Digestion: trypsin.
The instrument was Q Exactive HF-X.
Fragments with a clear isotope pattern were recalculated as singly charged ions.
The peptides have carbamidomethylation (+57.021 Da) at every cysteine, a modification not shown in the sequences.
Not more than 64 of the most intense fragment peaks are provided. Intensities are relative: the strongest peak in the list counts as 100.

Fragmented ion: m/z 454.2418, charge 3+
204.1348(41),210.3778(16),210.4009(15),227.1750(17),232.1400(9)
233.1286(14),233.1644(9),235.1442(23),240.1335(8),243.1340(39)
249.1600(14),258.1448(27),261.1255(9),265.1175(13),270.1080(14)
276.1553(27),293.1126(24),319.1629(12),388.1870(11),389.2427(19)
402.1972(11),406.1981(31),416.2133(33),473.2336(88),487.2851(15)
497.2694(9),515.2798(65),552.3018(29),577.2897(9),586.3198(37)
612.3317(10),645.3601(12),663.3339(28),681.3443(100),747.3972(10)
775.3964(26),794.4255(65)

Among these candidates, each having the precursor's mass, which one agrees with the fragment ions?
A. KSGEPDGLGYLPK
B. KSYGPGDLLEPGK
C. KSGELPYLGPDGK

It is C, KSGELPYLGPDGK. The counts of b and y ions that match are 1 for A, 1 for B and 10 for C.

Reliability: high, 99%
What each peak is:
mz,ion
204.13,y2
258.14,b5²⁺
270.11,internal GPD
319.16,y3
402.20,b4
416.21,y4
473.23,y5
487.29,a5
497.27,b5-H2O
515.28,b5
586.32,y6
612.33,b6
747.40,a7
775.40,b7